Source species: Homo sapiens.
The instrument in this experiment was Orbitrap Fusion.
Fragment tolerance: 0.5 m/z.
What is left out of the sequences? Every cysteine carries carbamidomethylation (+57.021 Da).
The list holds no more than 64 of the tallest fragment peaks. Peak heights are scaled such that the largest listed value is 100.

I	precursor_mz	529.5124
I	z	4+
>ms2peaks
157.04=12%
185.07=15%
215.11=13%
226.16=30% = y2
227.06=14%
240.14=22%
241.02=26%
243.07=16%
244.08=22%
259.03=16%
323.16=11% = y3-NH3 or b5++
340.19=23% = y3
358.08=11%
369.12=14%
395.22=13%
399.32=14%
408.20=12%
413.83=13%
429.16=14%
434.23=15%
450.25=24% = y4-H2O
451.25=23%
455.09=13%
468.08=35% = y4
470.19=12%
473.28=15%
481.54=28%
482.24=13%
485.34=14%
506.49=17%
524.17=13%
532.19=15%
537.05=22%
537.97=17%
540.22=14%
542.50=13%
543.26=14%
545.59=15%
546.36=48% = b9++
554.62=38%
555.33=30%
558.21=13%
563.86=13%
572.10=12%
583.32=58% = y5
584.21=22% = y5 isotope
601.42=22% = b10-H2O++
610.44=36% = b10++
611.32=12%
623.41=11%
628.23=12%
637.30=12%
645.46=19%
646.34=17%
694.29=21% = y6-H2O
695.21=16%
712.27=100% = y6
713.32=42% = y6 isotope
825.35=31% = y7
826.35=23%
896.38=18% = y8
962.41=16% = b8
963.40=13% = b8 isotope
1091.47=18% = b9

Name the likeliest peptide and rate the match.
1. K(+8.01)K(+8.01)EENSTEEQALEDQNAK(+8.01) (near certain, 99%)

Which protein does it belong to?
Something about silencing protein 10 (UTP3, Q9NQZ2), residues 391 to 408.

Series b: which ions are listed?
b8, b9 and b10.

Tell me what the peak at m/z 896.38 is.
Peak at m/z 896.38, assigned y8: the last 8 residues (ALEDQNAK), charge 1+.

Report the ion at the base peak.
m/z: 712.27 | Ion: y6 | Description: the last 6 residues (EDQNAK), charge 1+